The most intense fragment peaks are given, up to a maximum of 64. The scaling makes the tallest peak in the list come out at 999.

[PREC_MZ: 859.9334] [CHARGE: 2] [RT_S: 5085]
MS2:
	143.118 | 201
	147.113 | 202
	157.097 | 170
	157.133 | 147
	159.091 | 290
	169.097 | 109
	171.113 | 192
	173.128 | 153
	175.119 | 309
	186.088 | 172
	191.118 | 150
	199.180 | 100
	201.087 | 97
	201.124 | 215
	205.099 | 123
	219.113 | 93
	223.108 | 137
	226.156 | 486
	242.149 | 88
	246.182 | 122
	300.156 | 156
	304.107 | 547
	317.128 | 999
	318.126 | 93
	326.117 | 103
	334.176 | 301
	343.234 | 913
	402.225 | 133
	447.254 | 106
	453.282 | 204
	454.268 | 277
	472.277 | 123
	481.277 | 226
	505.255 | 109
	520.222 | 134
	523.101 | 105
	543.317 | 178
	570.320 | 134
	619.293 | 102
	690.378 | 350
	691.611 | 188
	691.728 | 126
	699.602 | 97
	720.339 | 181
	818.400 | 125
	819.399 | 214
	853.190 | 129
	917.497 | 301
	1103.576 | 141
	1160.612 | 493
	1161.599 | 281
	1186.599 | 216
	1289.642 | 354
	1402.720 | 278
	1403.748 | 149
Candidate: MGQLEGWQVFAEPKV, probability 99%
Modifications: none
Monoisotopic mass: 1717.8498 Da
Precursor mass error: +1.4 ppm
Bond coverage: 10 of 14
Assigned peaks:
- 159.091: imm W
- 246.182: y2+
- 300.156: int LEG
- 317.128: b3+
- 343.234: y3+
- 454.268: y4-H2O+
- 472.277: y4+
- 543.317: y5+
- 690.378: y6+
- 917.497: y8+
- 1103.576: y9+
- 1160.612: y10+
- 1289.642: y11+
- 1402.720: y12+

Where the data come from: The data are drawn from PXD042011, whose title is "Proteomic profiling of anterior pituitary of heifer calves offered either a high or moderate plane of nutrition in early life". The sample was prepared from Bos taurus. Sample conditions: material: anterior pituitary; time: 21 weeks of age. The digest was prepared with trypsin. Spectra were acquired by HCD fragmentation; the instrument was Q Exactive HF.